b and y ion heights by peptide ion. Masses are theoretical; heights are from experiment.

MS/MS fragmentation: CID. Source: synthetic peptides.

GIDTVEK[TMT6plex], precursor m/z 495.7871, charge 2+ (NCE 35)
mz:286.140 int:3.0 <b3>
mz:353.221 int:1.0 <y4^2>
mz:376.276 int:22.0 <y1>
mz:387.187 int:8.0 <b4>
mz:410.734 int:10.0 <y5^2>
mz:467.276 int:12.0 <y6^2>
mz:486.256 int:77.0 <b5>
mz:505.318 int:100.0 <y2>
mz:604.387 int:9.0 <y3>
mz:615.298 int:10.0 <b6>
mz:705.434 int:4.0 <y4>
mz:820.461 int:3.0 <y5>

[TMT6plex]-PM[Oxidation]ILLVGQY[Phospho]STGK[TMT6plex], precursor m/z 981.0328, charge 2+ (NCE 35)
mz:376.276 int:15.0 <y1>
mz:433.297 int:11.0 <y2>
mz:474.258 int:5.0 <b2>
mz:496.736 int:1.0 <y6^2>
mz:534.345 int:5.0 <y3>
mz:587.342 int:12.0 <b3>
mz:621.377 int:7.0 <y4>
mz:687.865 int:4.0 <y10^2>
mz:700.427 int:27.0 <b4>
mz:813.511 int:36.0 <b5>
mz:817.925 int:2.0 <y12^2>
mz:864.407 int:13.0 <y5>
mz:912.579 int:64.0 <b6>
mz:969.600 int:9.0 <b7>
mz:992.465 int:1.0 <y6>
mz:1049.487 int:100.0 <y7>
mz:1097.659 int:6.0 <b8>
mz:1148.555 int:40.0 <y8>
mz:1261.639 int:30.0 <y9>
mz:1340.689 int:4.0 <b9>
mz:1374.723 int:19.0 <y10>
mz:1427.721 int:2.0 <b10>
mz:1487.807 int:7.0 <y11>
mz:1528.768 int:2.0 <b11>
mz:1585.790 int:6.0 <b12>
mz:1634.843 int:3.0 <y12>

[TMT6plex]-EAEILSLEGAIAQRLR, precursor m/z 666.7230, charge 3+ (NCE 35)
mz:288.203 int:7.0 <y2>
mz:322.204 int:3.0 <y5^2>
mz:359.213 int:12.0 <b1>
mz:378.746 int:5.0 <y6^2>
mz:414.264 int:4.0 <y7^2>
mz:430.250 int:8.0 <b2>
mz:442.775 int:100.0 <y8^2>
mz:444.304 int:11.0 <y3>
mz:507.296 int:6.0 <y9^2>
mz:559.292 int:51.0 <b3>
mz:563.838 int:3.0 <y10^2>
mz:572.363 int:6.0 <y4>
mz:607.354 int:9.0 <y11^2>
mz:643.400 int:16.0 <y5>
mz:672.377 int:46.0 <b4>
mz:720.438 int:19.0 <y13^2>
mz:756.484 int:7.0 <y6>
mz:784.960 int:2.0 <y14^2>
mz:785.461 int:51.0 <b5>
mz:820.478 int:21.0 <y15^2>
mz:827.521 int:3.0 <y7>
mz:855.983 int:44.0 <b14^2>
mz:872.493 int:32.0 <b6>
mz:884.542 int:21.0 <y8>
mz:912.525 int:61.0 <b15^2>
mz:985.577 int:5.0 <b7>
mz:1013.585 int:4.0 <y9>
mz:1114.619 int:20.0 <b8>
mz:1126.669 int:1.0 <y10>
mz:1171.641 int:3.0 <b9>
mz:1213.701 int:2.0 <y11>
mz:1242.678 int:6.0 <b10>

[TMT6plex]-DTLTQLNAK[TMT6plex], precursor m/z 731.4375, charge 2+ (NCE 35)
mz:345.197 int:54.0 <b1>
mz:376.276 int:51.0 <y1>
mz:401.753 int:12.0 <y5^2>
mz:446.245 int:45.0 <b2>
mz:447.313 int:52.0 <y2>
mz:559.329 int:56.0 <b3>
mz:561.356 int:85.0 <y3>
mz:660.377 int:42.0 <b4>
mz:674.440 int:77.0 <y4>
mz:788.435 int:71.0 <b5>
mz:802.498 int:45.0 <y5>
mz:901.519 int:51.0 <b6>
mz:903.546 int:100.0 <y6>
mz:1015.562 int:42.0 <b7>
mz:1016.630 int:52.0 <y7>
mz:1086.599 int:32.0 <b8>
mz:1117.678 int:49.0 <y8>

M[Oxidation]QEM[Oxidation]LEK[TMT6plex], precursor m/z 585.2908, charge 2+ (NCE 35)
mz:276.101 int:26.2 <b2>
mz:376.276 int:90.2 <y1>
mz:383.223 int:3.3 <y4^2>
mz:405.144 int:29.5 <b3>
mz:447.744 int:6.6 <y5^2>
mz:505.318 int:100.0 <y2>
mz:511.773 int:9.8 <y6^2>
mz:552.179 int:41.0 <b4>
mz:618.402 int:52.4 <y3>
mz:665.263 int:29.5 <b5>
mz:765.438 int:63.9 <y4>
mz:794.306 int:29.5 <b6>
mz:894.480 int:55.8 <y5>

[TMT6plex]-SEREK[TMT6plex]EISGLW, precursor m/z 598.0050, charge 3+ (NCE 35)
mz:205.097 int:14.8 <y1>
mz:301.677 int:3.7 <b3^2>
mz:317.202 int:1.9 <b1>
mz:318.181 int:5.6 <y2>
mz:366.198 int:3.7 <b4^2>
mz:375.203 int:1.9 <y3>
mz:446.245 int:11.1 <b2>
mz:462.235 int:1.9 <y4>
mz:531.313 int:16.7 <y7^2>
mz:544.827 int:9.3 <b5^2>
mz:575.319 int:5.6 <y5>
mz:602.346 int:1.9 <b3>
mz:609.348 int:24.1 <b6^2>
mz:665.890 int:11.1 <b7^2>
mz:673.885 int:27.8 <y9^2>
mz:704.361 int:1.9 <y6>
mz:709.406 int:9.3 <b8^2>
mz:731.389 int:5.6 <b4>
mz:737.917 int:87.1 <b9^2>
mz:794.459 int:100.0 <b10^2>
mz:1061.619 int:1.9 <y7>